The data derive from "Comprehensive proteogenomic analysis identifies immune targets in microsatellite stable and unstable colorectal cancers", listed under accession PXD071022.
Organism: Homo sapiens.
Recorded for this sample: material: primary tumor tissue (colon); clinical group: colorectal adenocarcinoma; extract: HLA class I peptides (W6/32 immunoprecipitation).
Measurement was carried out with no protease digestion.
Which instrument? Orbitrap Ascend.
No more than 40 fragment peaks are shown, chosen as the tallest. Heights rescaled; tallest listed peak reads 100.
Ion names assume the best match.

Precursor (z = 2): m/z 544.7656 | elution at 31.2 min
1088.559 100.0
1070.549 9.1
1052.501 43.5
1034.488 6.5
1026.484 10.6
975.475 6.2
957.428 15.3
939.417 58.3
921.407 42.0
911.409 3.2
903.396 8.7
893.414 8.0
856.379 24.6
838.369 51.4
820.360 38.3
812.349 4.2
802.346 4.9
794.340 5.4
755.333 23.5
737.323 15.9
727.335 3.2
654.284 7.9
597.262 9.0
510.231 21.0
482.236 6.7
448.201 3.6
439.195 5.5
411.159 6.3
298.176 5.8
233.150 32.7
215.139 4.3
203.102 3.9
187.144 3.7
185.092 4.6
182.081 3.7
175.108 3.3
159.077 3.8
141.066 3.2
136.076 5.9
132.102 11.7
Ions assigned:
ion	m/z
y1	132.102
y2	233.150
b4	411.159
b5	510.231
b6	597.262
b7	654.284
b8	755.333
b9	856.379
b10	957.428
y2-H2O	215.139
b8-H2O	737.323
b9-H2O	838.369
b10-H2O	939.417
a2	159.077
a5	482.236
a8	727.335
int(TT-CO)	175.108
int(TT-H2O)	185.092
int(TT)	203.102
Match: GESHVSGTTTL (firm)
Modified residues: none; Chemical formula: C44H73N13O19; Precursor error: +1.9 ppm; Explained intensity: 49%; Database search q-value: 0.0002; Measured neutral mass: 1087.517 Da; Order not fixed by the main ion series: G1-H4